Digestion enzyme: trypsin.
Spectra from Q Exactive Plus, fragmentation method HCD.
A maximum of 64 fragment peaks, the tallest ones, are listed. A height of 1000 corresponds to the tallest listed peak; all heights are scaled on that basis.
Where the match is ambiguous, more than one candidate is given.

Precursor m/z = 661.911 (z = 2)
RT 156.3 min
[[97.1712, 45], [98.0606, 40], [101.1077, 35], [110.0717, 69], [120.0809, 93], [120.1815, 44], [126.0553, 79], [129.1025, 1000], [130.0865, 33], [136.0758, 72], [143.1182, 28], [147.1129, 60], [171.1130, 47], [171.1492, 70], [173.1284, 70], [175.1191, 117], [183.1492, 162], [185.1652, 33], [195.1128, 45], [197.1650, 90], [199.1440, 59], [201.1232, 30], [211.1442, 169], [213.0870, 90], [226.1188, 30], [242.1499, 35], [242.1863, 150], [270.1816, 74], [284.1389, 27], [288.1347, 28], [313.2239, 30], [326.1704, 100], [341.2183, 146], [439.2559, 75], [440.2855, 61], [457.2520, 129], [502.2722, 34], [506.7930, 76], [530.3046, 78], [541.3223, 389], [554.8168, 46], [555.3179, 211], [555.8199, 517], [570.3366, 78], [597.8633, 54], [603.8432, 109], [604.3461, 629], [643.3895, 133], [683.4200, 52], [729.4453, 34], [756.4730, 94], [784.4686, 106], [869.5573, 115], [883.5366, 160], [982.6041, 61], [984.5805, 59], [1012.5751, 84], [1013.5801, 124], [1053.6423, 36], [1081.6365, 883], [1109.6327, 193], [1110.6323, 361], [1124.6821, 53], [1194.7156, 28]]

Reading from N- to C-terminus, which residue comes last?
Arginine [R].

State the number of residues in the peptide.
Its length is 11 residues.

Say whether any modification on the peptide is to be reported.
Nope.

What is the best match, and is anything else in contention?
KIPDLLLQINR 99%

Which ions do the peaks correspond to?
175.1191 y1, 530.3046 y4, 643.3895 y5, 756.4730 y6, 869.5573 y7, 984.5805 y8, 1081.6365 y9, 541.3223 y9++, 1194.7156 y10, 597.8633 y10++, 242.1863 b2, 101.1077 a1, 326.1704 internal IPD, 439.2559 internal IPDL

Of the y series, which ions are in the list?
y1, y4, y5, y6, y7, y8, y9 and y10.